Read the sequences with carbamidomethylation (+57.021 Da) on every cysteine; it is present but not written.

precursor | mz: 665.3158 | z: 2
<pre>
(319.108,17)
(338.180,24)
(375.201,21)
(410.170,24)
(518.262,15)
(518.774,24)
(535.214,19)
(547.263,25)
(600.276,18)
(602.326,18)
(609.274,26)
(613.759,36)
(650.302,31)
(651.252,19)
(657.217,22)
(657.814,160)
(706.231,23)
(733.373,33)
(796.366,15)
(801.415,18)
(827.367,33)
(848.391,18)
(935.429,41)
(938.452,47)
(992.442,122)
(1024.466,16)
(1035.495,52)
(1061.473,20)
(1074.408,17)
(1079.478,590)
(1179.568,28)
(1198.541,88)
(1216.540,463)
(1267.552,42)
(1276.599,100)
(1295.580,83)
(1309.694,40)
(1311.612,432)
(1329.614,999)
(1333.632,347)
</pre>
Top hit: LHSGSDMVQAER (99%)
Modified residues: none; Formula: C53H88N18O20S; Theoretical neutral mass: 1328.6143 Da; Precursor mass error: +2.1 ppm; Explained intensity: 59%; Backbone bonds with an ion: 9 of 11; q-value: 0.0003; From protein: Complement C3 (C3, P01024); Protein positions: 332-343; Neutral mass: 1328.617 Da
Identified fragments: b3 (338.180); y3 (375.201); y5 (602.326); y6 (733.373); b8 (827.367); y7 (848.391); y8 (935.429); y9 (992.442); y10-H2O (1061.473); y10 (1079.478); y11-H2O (1198.541); y11 (1216.540); precursor (1329.614)

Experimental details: Source species: Homo sapiens. Proteins were proteolysed with trypsin. These spectra were measured on maXis.